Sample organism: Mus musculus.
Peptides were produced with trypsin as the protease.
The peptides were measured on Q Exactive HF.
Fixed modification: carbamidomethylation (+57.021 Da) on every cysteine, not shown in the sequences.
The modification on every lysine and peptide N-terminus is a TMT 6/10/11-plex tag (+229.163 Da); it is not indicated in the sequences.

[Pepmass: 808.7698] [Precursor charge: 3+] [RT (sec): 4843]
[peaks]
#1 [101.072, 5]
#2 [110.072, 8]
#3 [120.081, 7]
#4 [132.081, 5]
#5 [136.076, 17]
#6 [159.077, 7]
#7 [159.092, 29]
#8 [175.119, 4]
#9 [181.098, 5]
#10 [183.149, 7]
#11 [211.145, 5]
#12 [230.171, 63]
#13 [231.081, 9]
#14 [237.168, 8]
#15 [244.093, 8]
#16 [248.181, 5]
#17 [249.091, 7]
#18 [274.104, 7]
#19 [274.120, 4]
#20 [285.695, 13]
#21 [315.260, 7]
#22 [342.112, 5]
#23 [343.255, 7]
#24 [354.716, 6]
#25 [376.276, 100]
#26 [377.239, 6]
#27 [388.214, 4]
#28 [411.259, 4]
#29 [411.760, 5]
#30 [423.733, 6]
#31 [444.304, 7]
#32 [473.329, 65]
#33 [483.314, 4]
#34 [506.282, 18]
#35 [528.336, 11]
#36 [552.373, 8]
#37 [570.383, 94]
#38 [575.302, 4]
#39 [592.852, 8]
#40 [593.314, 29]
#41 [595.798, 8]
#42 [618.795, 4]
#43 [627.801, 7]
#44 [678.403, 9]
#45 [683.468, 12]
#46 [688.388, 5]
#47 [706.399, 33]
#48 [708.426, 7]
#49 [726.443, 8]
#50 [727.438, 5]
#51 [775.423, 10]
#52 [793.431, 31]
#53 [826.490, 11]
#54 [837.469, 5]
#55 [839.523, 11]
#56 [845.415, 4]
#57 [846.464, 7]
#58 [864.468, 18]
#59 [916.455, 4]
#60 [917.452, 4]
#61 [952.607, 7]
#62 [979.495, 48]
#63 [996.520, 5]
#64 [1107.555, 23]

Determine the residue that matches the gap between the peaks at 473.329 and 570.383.
The residue mass of proline (P) is 97.053, which matches the gap of 97.054.

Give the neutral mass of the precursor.
It is 2423.288 Da, since (m/z − 1.00728) × 3 gives that value.

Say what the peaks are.
* 376.276 = y1 +K
* 473.329 = y2 +P
* 237.168 = y2²⁺
* 570.383 = y3 +P
* 285.695 = y3²⁺
* 683.468 = y4 +L
* 377.239 = b1 +F
* 506.282 = b2 +E
* 593.314 = b3 +S
* 706.399 = b4 +I
* 793.431 = b5 +S
* 864.468 = b6 +A
* 979.495 = b7 +D
* 1107.555 = b8 +Q
* 552.373 = y3-H2O
* 575.302 = b3-H2O
* 688.388 = b4-H2O
* 775.423 = b5-H2O
* 846.464 = b6-H2O
* 678.403 = a4
* 159.077 = int(SA)
* 183.149 = int(LP-CO)
* 211.145 = int(LP)
* 231.081 = int(M[Oxidation]T-H2O)
* 244.093 = int(DQ)
* 249.091 = int(M[Oxidation]T)
* 274.104 = int(SAD)
* 274.120 = int(SW)
* 101.072 = immonium Q
* 120.081 = immonium F
* 159.092 = immonium W
* 230.171 = intact tag

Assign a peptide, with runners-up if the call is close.
FESISADQM[Oxidation]TLSWLPPK
ID confidence: 99%

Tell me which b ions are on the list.
b1, b2, b3, b4, b5, b6, b7 and b8.

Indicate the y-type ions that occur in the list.
y1, y2, y3 and y4.

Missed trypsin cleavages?
No, none.

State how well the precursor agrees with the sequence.
Using the theoretical m/z of 808.7677, one obtains an error of +2.6 ppm.